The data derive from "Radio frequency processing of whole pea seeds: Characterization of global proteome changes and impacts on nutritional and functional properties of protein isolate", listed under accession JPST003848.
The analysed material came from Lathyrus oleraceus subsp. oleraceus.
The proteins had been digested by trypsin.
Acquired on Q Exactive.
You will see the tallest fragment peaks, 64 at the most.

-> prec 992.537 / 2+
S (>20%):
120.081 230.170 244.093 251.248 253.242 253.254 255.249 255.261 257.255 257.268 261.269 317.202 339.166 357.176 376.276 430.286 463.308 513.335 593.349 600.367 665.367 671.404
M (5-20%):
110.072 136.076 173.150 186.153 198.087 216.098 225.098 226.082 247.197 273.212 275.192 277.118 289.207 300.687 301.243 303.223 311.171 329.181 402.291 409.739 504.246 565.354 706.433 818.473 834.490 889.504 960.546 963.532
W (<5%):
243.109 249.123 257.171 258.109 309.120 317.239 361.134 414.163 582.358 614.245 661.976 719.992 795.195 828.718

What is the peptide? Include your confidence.
[TMT6plex]-SIYLQELQDSDSK[TMT6plex] [very strong, 99%]

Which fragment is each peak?
230.17 -> tag ion, 376.28 -> y1, 357.18 -> int(LQD), 593.35 -> b3, 463.31 -> y2, 317.20 -> b1, 430.29 -> b2, 665.37 -> y4, 706.43 -> b4, 402.29 -> a2, 289.21 -> a1, 963.53 -> b6, 565.35 -> a3, 834.49 -> b5, 136.08 -> Imm-Y

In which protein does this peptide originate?
Uncharacterized protein (KIW84_057455, A0A9D4X3C7, Pisum sativum), residues 217 to 229.